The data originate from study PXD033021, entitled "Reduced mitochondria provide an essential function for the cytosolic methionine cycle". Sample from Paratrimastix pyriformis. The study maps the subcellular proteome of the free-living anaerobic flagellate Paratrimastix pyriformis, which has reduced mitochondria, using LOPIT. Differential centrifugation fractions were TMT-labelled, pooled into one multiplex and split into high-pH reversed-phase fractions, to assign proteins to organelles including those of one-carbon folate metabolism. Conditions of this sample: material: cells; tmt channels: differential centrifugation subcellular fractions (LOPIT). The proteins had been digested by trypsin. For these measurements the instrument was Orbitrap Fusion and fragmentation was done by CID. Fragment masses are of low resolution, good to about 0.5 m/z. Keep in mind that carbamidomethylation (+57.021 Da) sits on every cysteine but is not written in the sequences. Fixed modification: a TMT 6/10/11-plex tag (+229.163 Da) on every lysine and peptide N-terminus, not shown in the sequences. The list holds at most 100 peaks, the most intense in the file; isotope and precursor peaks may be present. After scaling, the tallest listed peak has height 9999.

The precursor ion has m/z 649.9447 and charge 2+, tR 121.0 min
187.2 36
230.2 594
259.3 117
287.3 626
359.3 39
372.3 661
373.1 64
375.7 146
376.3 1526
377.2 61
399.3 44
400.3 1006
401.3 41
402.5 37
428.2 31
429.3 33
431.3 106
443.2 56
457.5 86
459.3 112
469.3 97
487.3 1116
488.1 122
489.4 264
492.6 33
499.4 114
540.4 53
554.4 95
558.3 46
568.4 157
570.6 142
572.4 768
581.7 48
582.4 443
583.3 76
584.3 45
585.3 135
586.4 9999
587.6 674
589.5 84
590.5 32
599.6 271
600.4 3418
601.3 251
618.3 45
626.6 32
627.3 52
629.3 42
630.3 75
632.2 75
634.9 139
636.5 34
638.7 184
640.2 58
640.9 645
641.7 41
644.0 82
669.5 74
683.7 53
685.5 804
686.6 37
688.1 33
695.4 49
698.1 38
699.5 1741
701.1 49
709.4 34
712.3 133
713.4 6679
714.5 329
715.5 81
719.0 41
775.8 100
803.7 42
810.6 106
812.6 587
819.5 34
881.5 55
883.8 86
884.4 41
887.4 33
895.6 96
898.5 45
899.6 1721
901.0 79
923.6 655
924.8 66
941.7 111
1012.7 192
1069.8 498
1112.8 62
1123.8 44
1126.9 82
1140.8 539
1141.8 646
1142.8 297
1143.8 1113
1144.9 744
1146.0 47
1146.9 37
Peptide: GISLIPLK - 0.99
Modifications: only the fixed ones; Elemental formula: C56[13C]8H113N11[15N]2O14; Theoretical neutral mass: 1297.8739 Da; Precursor mass error: +0.7 ppm; Backbone bonds with an ion: 7 of 7; Source protein: Xanthine dehydrogenase (PAPYR_7178, A0ABQ8UI25); Species: Paratrimastix pyriformis; Residues the ladder does not order: none
Assignments: y1 (376.3); y2 (489.4); y3 (586.4); y4 (699.5); y5 (812.6); y6 (899.6); b1 (287.3); b2 (400.3); b3 (487.3); b4 (600.4); b5 (713.4); b7 (923.6); b4-H2O (582.4); a2 (372.3); a4 (572.4); a5 (685.5); parent-H2O(2+) (640.9); y1 iso1 (377.2); b2 iso1 (401.3); b3 iso1 (488.1); b4-H2O iso1 (583.3); y3 iso1 (587.6); b4 iso1 (601.3); b5 iso1 (714.5)